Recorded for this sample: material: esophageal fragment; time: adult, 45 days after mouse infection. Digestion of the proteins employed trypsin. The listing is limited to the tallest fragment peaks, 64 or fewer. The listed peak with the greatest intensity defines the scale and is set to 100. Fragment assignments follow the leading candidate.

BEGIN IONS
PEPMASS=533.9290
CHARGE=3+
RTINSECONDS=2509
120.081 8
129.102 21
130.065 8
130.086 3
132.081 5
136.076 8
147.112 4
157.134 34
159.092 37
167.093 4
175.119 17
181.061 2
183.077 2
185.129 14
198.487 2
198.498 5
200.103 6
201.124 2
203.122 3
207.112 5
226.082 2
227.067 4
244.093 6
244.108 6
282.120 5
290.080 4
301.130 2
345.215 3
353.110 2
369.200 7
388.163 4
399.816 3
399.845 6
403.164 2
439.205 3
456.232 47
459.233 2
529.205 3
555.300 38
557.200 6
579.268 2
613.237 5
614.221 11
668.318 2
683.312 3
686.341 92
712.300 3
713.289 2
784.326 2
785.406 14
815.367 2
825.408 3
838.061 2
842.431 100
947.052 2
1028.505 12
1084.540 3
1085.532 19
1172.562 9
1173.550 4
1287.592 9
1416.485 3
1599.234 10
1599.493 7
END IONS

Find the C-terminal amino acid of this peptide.
Arginine, R.

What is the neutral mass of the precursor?
Result 1598.765 Da; calc: (m/z − 1.00728) × 3.

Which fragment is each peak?
- a2, 157.134
- W immonium, 159.092
- y1, 175.119
- b2, 185.129
- internal AQ, 200.103
- internal QD, 244.093
- internal GW, 244.108
- internal SH(+57.02), 282.120
- internal GWG, 301.130
- y2, 369.200
- internal SGWG, 388.163
- y3-NH3, 439.205
- y3, 456.232
- y4, 555.300
- y5, 686.341
- y6, 785.406
- b8, 815.367
- y7-NH3, 825.408
- y7, 842.431
- y8, 1028.505
- y9, 1085.532
- y10, 1172.562
- y11, 1287.592

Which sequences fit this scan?
1. LAQDSGWGVMVSH(+57.02)R (prob. 0.90)

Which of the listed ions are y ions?
y1, y2, y3, y4, y5, y6, y7, y8, y9, y10 and y11.

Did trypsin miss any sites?
None.

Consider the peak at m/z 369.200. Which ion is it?
At m/z 369.200: y2, corresponding to the last 2 residues (HR), charge 1+.